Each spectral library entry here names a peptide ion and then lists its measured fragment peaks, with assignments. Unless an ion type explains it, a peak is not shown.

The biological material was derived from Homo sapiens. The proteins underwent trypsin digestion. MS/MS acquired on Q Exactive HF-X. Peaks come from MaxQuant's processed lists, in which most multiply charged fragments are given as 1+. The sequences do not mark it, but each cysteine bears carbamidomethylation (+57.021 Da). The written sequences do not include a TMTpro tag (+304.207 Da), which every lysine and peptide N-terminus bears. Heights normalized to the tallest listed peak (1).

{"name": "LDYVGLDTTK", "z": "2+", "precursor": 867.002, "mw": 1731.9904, "mz": [136.08,305.21,390.30,418.30,451.32,533.33,552.37,653.42,668.39,696.39,767.47,768.44,795.46,852.48,881.53,920.53,937.57,938.55,965.56,1037.62,1080.59,1200.68,1282.68,1315.71], "relInt": [0.182,0.606,0.179,0.523,0.775,1.000,0.211,0.604,0.123,0.655,0.159,0.310,0.441,0.333,0.091,0.046,0.070,0.536,0.133,0.174,0.430,0.229,0.073,0.132], "annotation": ["imm(Y)","tag ion","a1","b1","y1","b2","y2","y3","a3","b3","a4","y4","b4","b5","y5","y6-H2O","a6","y6","b6","y7","b7","y8","b9","y9"]}
Conf.: 0.99

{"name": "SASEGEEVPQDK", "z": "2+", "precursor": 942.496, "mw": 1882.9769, "mz": [305.21,316.11,341.15,364.25,392.25,435.29,451.32,463.28,522.32,550.32,566.35,651.36,661.35,677.38,679.36,694.41,736.38,773.45,774.43,791.46,837.43,865.42,890.53,966.47,976.46,994.47,1019.57,1065.54,1075.52,1093.53,1205.63,1318.64,1421.71,1433.67,1492.74,1883.99], "relInt": [0.110,0.012,0.028,0.022,0.151,0.018,0.334,0.094,0.015,0.080,0.135,0.031,0.013,0.012,0.137,0.034,0.058,0.022,0.013,1.000,0.036,0.184,0.093,0.094,0.033,0.661,0.027,0.099,0.034,0.465,0.052,0.022,0.022,0.068,0.013,0.310], "annotation": ["tag ion","internal EGE","internal PQD","a1","b1","a2","y1","b2","a3","b3","y2","a4","b4-H2O","y3-NH3","b4","y3","b5","y4-H2O","y4-NH3","y4","a6","b6","y5","a7","b7-H2O","b7","y6","a8","b8-H2O","b8","y8","b10","y10","b11","y11","parent"]}
Conf.: 0.99

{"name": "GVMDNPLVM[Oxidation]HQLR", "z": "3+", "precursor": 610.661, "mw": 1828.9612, "mz": [110.07,158.09,175.12,183.15,211.14,230.08,247.07,266.12,288.20,305.21,310.21,362.24,399.24,416.26,433.31,461.30,536.29,553.32,592.35,636.36,700.36,707.37,735.43,793.42,799.42,804.39,821.42,848.51,901.44,912.51,918.47,945.56,1009.56,1014.53,1031.55,1059.60,1174.63], "relInt": [0.174,0.039,0.218,0.207,0.126,0.092,0.058,0.064,0.082,0.053,0.030,0.204,0.054,0.129,0.133,0.591,0.064,0.362,0.267,0.578,0.180,0.607,0.835,0.086,0.235,0.099,1.000,0.277,0.031,0.067,0.044,0.373,0.113,0.072,0.028,0.078,0.028], "annotation": ["imm(H)","y1-NH3","y1","internal PL-CO","internal PL","internal DN","internal MD","internal HQ","y2","tag ion","internal PLV","b1","y3-NH3","y3","a2","b2","y4-NH3","y4","b3","y5-CH4SO","y5","b4","y6-CH4SO","a5","y6","b5-NH3","b5","y7-CH4SO","b6-NH3","y7","b6","y8-CH4SO","y8","b7-NH3","b7","y9-CH4SO","y10-CH4SO"]}
Conf.: 0.99

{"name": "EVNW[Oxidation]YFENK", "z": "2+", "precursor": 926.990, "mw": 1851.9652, "mz": [120.08,136.08,159.09,305.21,317.12,406.26,434.26,451.32,480.19,505.33,533.33,565.36,619.38,647.37,694.41,821.45,841.48,849.44,984.51,1004.54,1012.51,1159.57,1206.61,1288.62,1320.66,1402.67,1419.72,1852.98], "relInt": [0.116,0.167,0.096,0.843,0.110,0.214,1.000,0.923,0.086,0.081,0.389,0.362,0.079,0.551,0.321,0.077,0.393,0.481,0.214,0.219,0.445,0.151,0.083,0.128,0.122,0.055,0.071,0.695], "annotation": ["imm(F)","imm(Y)","imm(W)","tag ion","internal NW[Oxidation]","a1","b1","y1","internal NW[Oxidation]Y","a2","b2","y2","a3","b3","y3","a4","y4","b4","a5","y5","b5","b6","y6","b7","y7","b8","y8","parent"]}
Conf.: 0.90

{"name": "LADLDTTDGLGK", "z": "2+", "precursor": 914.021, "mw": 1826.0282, "mz": [305.21,390.30,418.30,451.32,489.34,508.34,604.36,621.43,678.45,689.45,717.45,793.48,832.48,894.52,933.52,977.56,995.57,1016.56,1034.57,1110.60,1131.58,1149.60,1206.62,1223.68,1291.71,1319.70,1338.71,1358.72,1376.72,1409.75,1827.04], "relInt": [0.528,0.373,0.844,0.424,0.289,0.747,0.959,0.150,1.000,0.036,0.216,0.233,0.673,0.174,0.149,0.045,0.361,0.039,0.073,0.183,0.069,0.540,0.231,0.246,0.101,0.187,0.100,0.032,0.098,0.147,0.800], "annotation": ["tag ion","a1","b1","y1","b2","y2","b3","y3","y4","a4","b4","y5","b5","y6","b6","y7-H2O","y7","b7-H2O","b7","y8","b8-H2O","b8","b9","y9","a10","b10","y10","b11-H2O","b11","y11","parent"]}
Conf.: 0.99